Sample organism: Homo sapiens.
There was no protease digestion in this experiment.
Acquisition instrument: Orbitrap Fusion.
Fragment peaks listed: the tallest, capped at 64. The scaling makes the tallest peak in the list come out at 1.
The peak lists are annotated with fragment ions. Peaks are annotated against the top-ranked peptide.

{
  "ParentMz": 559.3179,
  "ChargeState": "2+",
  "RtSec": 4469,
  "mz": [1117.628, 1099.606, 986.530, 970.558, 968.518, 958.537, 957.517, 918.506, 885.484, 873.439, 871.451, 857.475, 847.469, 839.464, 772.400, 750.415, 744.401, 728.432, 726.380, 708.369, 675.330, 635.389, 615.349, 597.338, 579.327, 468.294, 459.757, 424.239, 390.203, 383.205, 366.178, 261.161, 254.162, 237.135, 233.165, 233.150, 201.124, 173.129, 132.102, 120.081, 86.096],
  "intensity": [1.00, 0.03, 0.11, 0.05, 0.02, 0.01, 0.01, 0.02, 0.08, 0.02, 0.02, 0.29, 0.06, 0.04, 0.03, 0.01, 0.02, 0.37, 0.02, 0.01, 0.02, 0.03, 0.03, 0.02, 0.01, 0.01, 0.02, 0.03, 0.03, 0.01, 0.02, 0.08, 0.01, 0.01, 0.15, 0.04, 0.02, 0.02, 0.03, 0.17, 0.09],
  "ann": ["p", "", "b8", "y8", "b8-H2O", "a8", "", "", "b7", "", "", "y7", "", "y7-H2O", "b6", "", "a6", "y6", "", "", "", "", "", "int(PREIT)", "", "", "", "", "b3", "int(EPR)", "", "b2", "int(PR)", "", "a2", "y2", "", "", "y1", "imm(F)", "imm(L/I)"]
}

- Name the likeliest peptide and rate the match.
  FLEPREITL (99%)
Another precursor seems to contribute: SLAPDTRLFV, charge 2, m/z 559.81; its peaks: 201.124: b2, 635.389: y5, 750.415: y6, 847.469: y7, 918.506: y8